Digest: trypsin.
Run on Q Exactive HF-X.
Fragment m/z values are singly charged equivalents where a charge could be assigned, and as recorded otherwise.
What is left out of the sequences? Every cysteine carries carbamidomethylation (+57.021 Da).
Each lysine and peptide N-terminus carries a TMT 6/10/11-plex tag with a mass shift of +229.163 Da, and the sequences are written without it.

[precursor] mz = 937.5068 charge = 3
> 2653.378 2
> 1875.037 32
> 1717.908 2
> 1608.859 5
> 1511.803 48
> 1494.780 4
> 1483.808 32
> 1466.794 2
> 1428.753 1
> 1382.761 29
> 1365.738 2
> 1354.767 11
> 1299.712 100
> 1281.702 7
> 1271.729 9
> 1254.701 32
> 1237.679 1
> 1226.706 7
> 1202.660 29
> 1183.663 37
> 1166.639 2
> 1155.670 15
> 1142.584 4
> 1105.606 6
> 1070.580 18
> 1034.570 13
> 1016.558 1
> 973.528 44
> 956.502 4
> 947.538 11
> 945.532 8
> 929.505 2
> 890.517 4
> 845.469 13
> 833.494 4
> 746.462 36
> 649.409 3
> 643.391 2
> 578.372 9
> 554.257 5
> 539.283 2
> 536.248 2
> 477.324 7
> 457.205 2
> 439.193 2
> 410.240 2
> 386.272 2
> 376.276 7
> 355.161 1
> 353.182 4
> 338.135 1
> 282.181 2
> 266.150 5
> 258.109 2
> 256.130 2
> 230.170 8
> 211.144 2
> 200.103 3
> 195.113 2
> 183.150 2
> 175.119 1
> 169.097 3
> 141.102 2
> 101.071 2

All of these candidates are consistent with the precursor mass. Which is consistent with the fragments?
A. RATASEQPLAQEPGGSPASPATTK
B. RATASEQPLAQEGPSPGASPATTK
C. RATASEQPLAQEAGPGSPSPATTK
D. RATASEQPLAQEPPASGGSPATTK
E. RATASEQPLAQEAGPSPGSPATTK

D, RATASEQPLAQEPPASGGSPATTK.

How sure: confident
Identified fragments: 101.071 (Imm-Q), 141.102 (internal PA-28), 169.097 (internal PA), 183.150 (internal PL-28), 195.113 (internal PP), 200.103 (internal AQ), 211.144 (internal PL), 230.170 (whole tag), 256.130 (internal PAS), 258.109 (internal EQ), 266.150 (internal PPA), 282.181 (internal PLA), 353.182 (internal PPAS), 355.161 (internal EQP), 376.276 (y1), 386.272 (b1), 410.240 (internal QPLA), 457.205 (internal PASGGS), 477.324 (y2), 539.283 (internal PLAQE), 578.372 (y3), 649.409 (y4), 746.462 (y5), 833.494 (y6), 845.469 (b6), 890.517 (y7), 945.532 (a7), 947.538 (y8), 956.502 (b7-17), 973.528 (b7), 1016.558 (y9-18), 1034.570 (y9), 1070.580 (b8), 1105.606 (y10), 1155.670 (a9), 1166.639 (b9-17), 1183.663 (b9), 1202.660 (y11), 1226.706 (a10), 1237.679 (b10-17), 1254.701 (b10), 1281.702 (y12-18), 1299.712 (y12), 1354.767 (a11), 1365.738 (b11-17), 1382.761 (b11), 1428.753 (y13), 1483.808 (a12), 1494.780 (b12-17), 1511.803 (b12), 1608.859 (b13)